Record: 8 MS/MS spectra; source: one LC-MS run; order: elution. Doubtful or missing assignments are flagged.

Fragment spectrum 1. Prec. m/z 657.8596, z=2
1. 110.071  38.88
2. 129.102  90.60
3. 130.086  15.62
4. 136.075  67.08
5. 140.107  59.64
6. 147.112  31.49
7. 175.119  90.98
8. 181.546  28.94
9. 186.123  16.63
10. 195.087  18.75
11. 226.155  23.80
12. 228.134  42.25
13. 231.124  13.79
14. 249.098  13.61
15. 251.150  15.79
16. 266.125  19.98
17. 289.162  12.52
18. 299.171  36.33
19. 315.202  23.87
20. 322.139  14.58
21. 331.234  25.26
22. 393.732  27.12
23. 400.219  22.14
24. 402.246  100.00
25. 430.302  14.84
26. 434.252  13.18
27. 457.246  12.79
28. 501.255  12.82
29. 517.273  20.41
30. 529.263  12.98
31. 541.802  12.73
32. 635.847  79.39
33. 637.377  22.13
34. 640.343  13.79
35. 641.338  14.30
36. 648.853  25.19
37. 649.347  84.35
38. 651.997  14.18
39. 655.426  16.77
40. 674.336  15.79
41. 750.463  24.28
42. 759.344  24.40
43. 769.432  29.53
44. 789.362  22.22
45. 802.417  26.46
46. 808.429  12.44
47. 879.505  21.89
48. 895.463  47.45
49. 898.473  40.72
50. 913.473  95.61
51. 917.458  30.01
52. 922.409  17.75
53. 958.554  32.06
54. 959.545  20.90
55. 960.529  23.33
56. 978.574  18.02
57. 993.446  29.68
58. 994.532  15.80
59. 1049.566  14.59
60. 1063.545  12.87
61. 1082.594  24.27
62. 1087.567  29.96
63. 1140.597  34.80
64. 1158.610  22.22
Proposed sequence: TNK(+56.03)EIRDINR (confidence 0.90)
Chemical formula: C54H95N19O19
Bond coverage: 6 of 9
Taxon: Homo sapiens
Residues the ladder does not order: T1-K3, I5-R6
Interpreted peaks:
ion	m/z
y(1)+	175.119
y(2)+	289.162
y(6)++	393.732
b(3)+	400.219
y(3)+	402.246
y(4)+	517.273
b(4)+	529.263
y(8)-NH3++	541.802
prec-H2O++	648.853
prec-NH3++	649.347
y(6)-NH3+	769.432
b(7)-H2O+	895.463
y(7)-NH3+	898.473
b(7)+	913.473
y(8)-NH3+	1082.594
b(9)+	1140.597

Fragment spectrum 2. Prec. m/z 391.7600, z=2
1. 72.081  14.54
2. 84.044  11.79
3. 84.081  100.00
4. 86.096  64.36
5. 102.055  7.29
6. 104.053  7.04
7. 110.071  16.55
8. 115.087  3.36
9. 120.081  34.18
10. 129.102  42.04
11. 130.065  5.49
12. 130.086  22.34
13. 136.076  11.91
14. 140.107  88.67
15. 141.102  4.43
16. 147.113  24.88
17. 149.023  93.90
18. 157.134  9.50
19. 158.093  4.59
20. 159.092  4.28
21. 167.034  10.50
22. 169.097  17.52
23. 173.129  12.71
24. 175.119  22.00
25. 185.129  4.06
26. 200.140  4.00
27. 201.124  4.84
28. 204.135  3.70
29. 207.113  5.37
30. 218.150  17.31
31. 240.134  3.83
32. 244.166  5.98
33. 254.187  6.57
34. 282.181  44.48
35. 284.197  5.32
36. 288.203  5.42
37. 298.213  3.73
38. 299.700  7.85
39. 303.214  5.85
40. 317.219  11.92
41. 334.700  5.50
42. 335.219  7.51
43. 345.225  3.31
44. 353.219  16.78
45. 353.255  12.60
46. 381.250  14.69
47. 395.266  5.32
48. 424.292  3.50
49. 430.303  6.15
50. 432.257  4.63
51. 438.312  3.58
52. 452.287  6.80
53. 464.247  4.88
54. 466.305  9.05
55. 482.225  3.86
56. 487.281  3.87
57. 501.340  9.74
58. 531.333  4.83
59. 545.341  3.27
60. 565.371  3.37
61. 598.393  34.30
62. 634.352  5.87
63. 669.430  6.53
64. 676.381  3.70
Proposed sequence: K(+56.03)PALVAK (confidence 0.85)
Chemical formula: C37H67N9O9
Bond coverage: 6 of 6
Residues the ladder does not order: none
Interpreted peaks:
ion	m/z
imm(V)	72.081
imm(K-NH3)	84.081
imm(L/I)	86.096
y(1)-H2O+	129.102
y(1)-NH3+	130.086
y(1)+	147.113
a(1)+	157.134
y(2)-H2O+	200.140
y(2)-NH3+	201.124
y(2)+	218.150
a(2)+	254.187
b(2)+	282.181
int ALV	284.197
y(6)++	299.700
y(3)+	317.219
b(3)+	353.219
int PALV	381.250
y(4)+	430.303
int PALVA	452.287
b(4)+	466.305
y(5)+	501.340
b(5)+	565.371
y(6)+	598.393

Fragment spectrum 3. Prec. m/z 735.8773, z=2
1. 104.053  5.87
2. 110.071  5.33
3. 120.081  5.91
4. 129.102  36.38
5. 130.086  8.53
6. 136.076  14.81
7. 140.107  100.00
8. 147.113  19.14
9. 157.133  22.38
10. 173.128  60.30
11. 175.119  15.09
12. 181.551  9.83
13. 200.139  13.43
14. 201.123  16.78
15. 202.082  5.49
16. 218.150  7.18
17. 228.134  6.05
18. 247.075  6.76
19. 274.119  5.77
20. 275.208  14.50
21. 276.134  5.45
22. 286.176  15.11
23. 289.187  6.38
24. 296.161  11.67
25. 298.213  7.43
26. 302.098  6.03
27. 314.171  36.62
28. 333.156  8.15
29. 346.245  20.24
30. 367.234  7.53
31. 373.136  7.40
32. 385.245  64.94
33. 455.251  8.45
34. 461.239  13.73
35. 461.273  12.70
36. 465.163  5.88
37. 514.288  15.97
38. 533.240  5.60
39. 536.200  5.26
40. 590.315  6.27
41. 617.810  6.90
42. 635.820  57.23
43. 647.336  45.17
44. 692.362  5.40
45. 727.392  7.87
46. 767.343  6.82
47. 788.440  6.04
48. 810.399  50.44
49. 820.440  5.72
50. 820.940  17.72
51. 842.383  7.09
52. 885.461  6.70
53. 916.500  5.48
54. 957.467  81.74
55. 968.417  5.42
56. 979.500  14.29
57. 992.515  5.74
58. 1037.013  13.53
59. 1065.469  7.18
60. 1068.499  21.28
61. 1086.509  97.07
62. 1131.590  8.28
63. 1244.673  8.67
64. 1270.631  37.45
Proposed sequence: SLK(+56.03)EFYGEDAKK (confidence 0.90)
Chemical formula: C67H103N15O22
Bond coverage: 11 of 11
Taxon: Homo sapiens
Residues the ladder does not order: none
Interpreted peaks:
ion	m/z
imm(F)	120.081
y(1)-H2O+	129.102
y(1)-NH3+	130.086
imm(Y)	136.076
y(1)+	147.113
a(2)+	173.128
int AK	200.139
b(2)+	201.123
y(2)+	275.208
int K(+56.03)E-CO	286.176
int K(+56.03)E-H2O	296.161
int LK(+56.03)	298.213
int GED	302.098
int K(+56.03)E	314.171
y(3)+	346.245
b(3)-H2O+	367.234
int GEDA	373.136
b(3)+	385.245
int K(+56.03)EF	461.239
y(4)+	461.273
int YGED	465.163
b(4)+	514.288
y(5)+	590.315
y(10)++	635.820
y(6)+	647.336
y(11)++	692.362
y(7)+	810.399
y(8)+	957.467
y(9)-H2O+	1068.499
y(9)+	1086.509
y(10)+	1270.631

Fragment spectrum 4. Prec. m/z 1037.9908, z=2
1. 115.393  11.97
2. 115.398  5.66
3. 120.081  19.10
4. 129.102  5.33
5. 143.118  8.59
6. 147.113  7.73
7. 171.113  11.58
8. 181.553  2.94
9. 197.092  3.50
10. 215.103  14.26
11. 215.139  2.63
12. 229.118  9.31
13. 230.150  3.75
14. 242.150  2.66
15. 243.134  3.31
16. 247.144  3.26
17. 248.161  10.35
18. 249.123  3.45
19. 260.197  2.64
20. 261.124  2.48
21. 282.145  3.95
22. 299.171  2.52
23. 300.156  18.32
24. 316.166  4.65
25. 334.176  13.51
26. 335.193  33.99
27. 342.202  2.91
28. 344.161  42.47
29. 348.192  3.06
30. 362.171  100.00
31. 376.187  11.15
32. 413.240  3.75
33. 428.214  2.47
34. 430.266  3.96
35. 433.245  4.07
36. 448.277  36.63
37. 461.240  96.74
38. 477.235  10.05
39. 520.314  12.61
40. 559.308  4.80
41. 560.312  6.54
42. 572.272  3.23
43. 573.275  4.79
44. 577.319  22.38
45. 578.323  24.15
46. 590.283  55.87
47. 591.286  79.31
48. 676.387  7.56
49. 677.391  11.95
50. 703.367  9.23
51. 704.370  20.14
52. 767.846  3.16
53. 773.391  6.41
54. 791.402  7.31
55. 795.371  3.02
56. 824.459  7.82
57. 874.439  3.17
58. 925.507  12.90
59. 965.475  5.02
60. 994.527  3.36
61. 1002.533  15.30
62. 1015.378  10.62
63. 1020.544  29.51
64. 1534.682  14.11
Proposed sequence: GLELQPQDNN(+0.98)GLC(+57.02)DPYIK (confidence 0.75); or GLELQPQDN(+0.98)NGLC(+57.02)DPYIK (confidence 0.10)
The doubt is over which residue is modified.
Taxon: Homo sapiens
Interpreted peaks for the leading candidate:
ion	m/z
y(1)-H2O+	129.102
a(2)+	143.118
y(1)+	147.113
b(2)+	171.113
y(2)+	260.197
b(3)-H2O+	282.145
b(3)+	300.156
b(4)+	413.240
y(4)+	520.314
y(13)++	767.846
y(6)+	795.371
y(8)+	965.475
y(13)+	1534.682

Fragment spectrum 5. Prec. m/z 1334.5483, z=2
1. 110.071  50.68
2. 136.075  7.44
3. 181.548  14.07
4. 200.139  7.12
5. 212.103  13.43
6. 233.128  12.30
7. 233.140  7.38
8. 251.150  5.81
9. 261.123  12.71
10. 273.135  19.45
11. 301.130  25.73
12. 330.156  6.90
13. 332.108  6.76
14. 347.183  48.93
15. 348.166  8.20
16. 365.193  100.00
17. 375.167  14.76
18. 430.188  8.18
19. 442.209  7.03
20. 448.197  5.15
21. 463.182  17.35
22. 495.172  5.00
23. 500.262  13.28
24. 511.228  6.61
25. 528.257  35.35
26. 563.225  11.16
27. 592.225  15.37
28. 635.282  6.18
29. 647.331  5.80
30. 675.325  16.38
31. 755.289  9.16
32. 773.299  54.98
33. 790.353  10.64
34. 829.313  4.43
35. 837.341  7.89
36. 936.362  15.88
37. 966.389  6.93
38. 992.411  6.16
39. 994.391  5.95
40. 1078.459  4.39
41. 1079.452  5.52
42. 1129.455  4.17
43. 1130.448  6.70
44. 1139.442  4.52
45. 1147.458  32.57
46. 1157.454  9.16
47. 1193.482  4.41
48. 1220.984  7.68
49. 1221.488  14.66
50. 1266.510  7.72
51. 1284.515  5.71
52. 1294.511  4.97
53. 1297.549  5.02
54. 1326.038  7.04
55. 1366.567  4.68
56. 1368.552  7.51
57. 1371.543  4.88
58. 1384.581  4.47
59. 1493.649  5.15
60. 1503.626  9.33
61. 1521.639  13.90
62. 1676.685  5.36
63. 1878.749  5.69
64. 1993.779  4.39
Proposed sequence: NLHYFN(+0.98)SDSFASHPNYPYSDEY (confidence 0.99)
Chemical formula: C122H154N28O41
Bond coverage: 13 of 21
Taxon: Homo sapiens
Residues the ladder does not order: N1-L2, S7-D8, F10-A11, P14-N15, P17-Y18, S19-Y22
Interpreted peaks:
ion	m/z
imm(H)	110.071
imm(Y)	136.075
a(2)+	200.139
int PN	212.103
int YP-CO	233.128
int LH	251.150
int YP	261.123
int HY-CO	273.135
int HY	301.130
int SDE	332.108
b(3)-H2O+	347.183
b(3)-NH3+	348.166
b(3)+	365.193
int PNY	375.167
int HYF	448.197
int PYSD	463.182
y(4)-H2O+	495.172
a(4)+	500.262
b(4)-NH3+	511.228
b(4)+	528.257
int HYFN(+0.98)	563.225
int PYSDE	592.225
int PNYPY	635.282
a(5)+	647.331
b(5)+	675.325
y(6)-H2O+	755.289
y(6)+	773.299
b(6)+	790.353
y(7)+	936.362
b(8)+	992.411
b(18)++	1078.459
b(9)+	1079.452
y(9)-H2O+	1129.455
y(9)+	1147.458
y(20)++	1220.984
y(20)++ isotope	1221.488
y(10)-H2O+	1266.510
y(10)+	1284.515
b(11)+	1297.549
prec-NH3++	1326.038
b(12)-H2O+	1366.567
y(11)+	1371.543
b(12)+	1384.581
a(13)+	1493.649
b(13)-H2O+	1503.626
b(13)+	1521.639
y(14)+	1676.685
y(16)+	1878.749
y(17)+	1993.779

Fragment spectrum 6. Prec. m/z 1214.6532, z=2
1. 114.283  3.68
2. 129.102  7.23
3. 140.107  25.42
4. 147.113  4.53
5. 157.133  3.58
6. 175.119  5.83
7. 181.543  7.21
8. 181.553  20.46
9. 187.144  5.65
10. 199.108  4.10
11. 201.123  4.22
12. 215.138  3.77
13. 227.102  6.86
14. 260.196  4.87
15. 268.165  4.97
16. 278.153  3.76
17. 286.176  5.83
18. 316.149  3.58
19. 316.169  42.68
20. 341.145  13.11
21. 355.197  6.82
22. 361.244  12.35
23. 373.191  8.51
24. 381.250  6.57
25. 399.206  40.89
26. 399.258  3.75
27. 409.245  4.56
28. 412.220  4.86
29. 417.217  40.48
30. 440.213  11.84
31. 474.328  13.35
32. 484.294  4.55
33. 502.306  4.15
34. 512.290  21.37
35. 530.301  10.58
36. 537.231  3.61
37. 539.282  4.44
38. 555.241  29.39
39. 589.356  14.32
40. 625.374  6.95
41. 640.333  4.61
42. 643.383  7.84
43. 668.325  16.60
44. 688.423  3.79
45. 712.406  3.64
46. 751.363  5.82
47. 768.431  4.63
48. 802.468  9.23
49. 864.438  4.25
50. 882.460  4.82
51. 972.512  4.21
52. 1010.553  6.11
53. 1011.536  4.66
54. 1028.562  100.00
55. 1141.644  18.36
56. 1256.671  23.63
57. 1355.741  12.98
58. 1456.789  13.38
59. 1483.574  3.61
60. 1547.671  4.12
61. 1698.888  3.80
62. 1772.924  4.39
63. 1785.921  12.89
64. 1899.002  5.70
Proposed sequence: MK(+56.03)TILSNQTVDIPENVDITLK (confidence 0.90)
Chemical formula: C106H182N26O36S
Bond coverage: 17 of 20
Taxon: Homo sapiens
Residues the ladder does not order: M1-K2, N7-Q8, P13-E14
Interpreted peaks:
ion	m/z
y(1)-H2O+	129.102
y(1)+	147.113
int TI-CO	187.144
int PE-CO	199.108
int LS	201.123
int TI	215.138
int PE	227.102
y(2)+	260.196
int K(+56.03)T-H2O	268.165
int K(+56.03)T	286.176
int TVD	316.149
b(2)+	316.169
int PEN	341.145
y(3)+	361.244
int K(+56.03)TI-H2O	381.250
b(3)-H2O+	399.206
int K(+56.03)TI	399.258
b(3)+	417.217
int PENV	440.213
y(4)+	474.328
a(4)+	502.306
b(4)-H2O+	512.290
b(4)+	530.301
int PENVD	555.241
y(5)+	589.356
b(5)-H2O+	625.374
b(5)+	643.383
int PENVDI	668.325
y(6)+	688.423
b(6)-H2O+	712.406
y(7)+	802.468
b(8)+	972.512
y(9)-H2O+	1010.553
y(9)-NH3+	1011.536
y(9)+	1028.562
y(10)+	1141.644
y(11)+	1256.671
y(12)+	1355.741
y(13)+	1456.789
y(15)+	1698.888
y(16)+	1785.921
y(17)+	1899.002

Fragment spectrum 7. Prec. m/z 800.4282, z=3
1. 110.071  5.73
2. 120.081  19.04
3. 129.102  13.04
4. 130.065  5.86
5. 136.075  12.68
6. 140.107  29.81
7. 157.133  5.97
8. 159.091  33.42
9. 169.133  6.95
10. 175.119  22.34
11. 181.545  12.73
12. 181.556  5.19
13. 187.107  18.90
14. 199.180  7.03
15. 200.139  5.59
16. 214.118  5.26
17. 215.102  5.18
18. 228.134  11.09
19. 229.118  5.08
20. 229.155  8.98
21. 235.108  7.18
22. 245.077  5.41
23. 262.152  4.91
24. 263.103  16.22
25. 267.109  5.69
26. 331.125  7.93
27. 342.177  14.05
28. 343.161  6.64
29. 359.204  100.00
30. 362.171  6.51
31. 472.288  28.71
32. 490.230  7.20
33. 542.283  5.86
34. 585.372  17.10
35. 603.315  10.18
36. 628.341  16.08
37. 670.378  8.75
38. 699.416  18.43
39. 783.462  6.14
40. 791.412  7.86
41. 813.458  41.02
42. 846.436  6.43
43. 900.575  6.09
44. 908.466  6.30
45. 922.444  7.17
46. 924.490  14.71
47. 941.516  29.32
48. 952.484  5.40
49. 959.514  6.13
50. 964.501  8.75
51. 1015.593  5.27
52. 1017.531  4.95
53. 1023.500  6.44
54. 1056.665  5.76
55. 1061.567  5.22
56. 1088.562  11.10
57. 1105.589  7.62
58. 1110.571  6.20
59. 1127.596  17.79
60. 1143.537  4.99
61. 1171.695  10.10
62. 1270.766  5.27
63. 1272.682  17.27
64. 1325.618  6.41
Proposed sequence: FDVQLKDLEK(+56.03)WQNNLLPSR (confidence 0.90)
Chemical formula: C109H171N29O32
Bond coverage: 16 of 18
Taxon: Homo sapiens
Residues the ladder does not order: F1-D2, K6-D7
Interpreted peaks:
ion	m/z
imm(F)	120.081
imm(W)	159.091
y(1)+	175.119
int DV-CO	187.107
int DV	215.102
y(4)-NH3++	228.134
int DL	229.118
a(2)+	235.108
y(2)+	262.152
b(2)+	263.103
y(3)-NH3+	342.177
int DVQ	343.161
y(3)+	359.204
b(3)+	362.171
y(4)+	472.288
b(4)+	490.230
int DLEK(+56.03)	542.283
y(5)+	585.372
b(5)+	603.315
y(6)+	699.416
y(7)+	813.458
b(7)+	846.436
y(8)-NH3+	924.490
y(8)+	941.516
b(8)+	959.514
b(15)++	964.501
b(9)+	1088.562
y(9)-NH3+	1110.571
y(9)+	1127.596
b(10)+	1272.682

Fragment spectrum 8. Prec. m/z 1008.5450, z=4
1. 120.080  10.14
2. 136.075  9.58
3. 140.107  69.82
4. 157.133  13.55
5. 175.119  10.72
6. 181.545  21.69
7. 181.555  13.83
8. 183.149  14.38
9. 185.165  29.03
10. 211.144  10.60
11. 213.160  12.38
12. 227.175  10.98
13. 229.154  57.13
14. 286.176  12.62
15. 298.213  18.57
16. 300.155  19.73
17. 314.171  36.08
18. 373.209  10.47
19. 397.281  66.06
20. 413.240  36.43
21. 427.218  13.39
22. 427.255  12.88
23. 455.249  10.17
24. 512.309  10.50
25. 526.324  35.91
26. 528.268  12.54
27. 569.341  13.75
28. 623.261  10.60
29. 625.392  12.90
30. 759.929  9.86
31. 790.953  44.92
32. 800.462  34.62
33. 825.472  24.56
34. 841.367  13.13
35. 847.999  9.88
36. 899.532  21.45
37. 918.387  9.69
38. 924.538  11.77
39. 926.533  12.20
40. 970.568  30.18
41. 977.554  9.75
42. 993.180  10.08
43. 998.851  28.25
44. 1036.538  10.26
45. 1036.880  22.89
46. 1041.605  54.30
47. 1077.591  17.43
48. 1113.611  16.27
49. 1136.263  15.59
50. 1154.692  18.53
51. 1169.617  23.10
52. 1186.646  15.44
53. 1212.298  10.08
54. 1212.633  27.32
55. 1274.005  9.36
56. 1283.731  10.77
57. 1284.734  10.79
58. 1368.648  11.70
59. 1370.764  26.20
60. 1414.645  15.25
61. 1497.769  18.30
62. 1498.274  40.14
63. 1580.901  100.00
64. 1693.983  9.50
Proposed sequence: VLK(+56.03)EVEAVIPDHC(+57.02)IFASNTSALPISEIAAVSK(+56.03)RPEK (confidence 0.90)
Chemical formula: C180H296N46O56S
Bond coverage: 20 of 35
Taxon: Homo sapiens
Residues the ladder does not order: V1-L2, E6-A7, P10-I14, F15-A16, S17-T19, S20-A21, P23-I24, S31-R33, P34-K36
Interpreted peaks:
ion	m/z
imm(F)	120.080
int IP-CO	183.149
a(2)+	185.165
int IP	211.144
b(2)+	213.160
int K(+56.03)E-CO	286.176
int LK(+56.03)	298.213
int VEA	300.155
int K(+56.03)E	314.171
y(3)+	373.209
b(3)+	397.281
b(7)++	413.240
int PISE	427.218
int LK(+56.03)E	427.255
b(4)+	526.324
y(10)-NH3++	569.341
int PDHC(+57.02)I	623.261
b(5)+	625.392
y(14)++	790.953
y(6)+	800.462
b(7)+	825.472
y(7)+	899.532
b(8)+	924.538
y(17)++	926.533
y(8)+	970.568
y(27)+++	998.851
y(28)+++	1036.538
y(28)+++ isotope	1036.880
y(9)+	1041.605
y(20)++	1077.591
y(31)+++	1136.263
y(10)+	1154.692
y(22)++	1186.646
y(33)+++	1212.298
y(33)+++ isotope	1212.633
y(11)+	1283.731
y(11)+ isotope	1284.734
y(12)+	1370.764
y(27)++	1497.769
y(27)++ isotope	1498.274
y(14)+	1580.901
y(15)+	1693.983

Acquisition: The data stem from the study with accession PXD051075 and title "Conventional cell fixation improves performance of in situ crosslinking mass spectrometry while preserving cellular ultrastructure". Organisms in this study: Escherichia coli and Homo sapiens. The sample: strain: A549; material: cells; treatment: no fixation; dose: 1 mM labeling reagent; time: 30 min labeling; medium: Ham's F-12K with 10% FBS. The proteins had been digested by trypsin. The instrument was Orbitrap Eclipse, and the fragmentation method was HCD.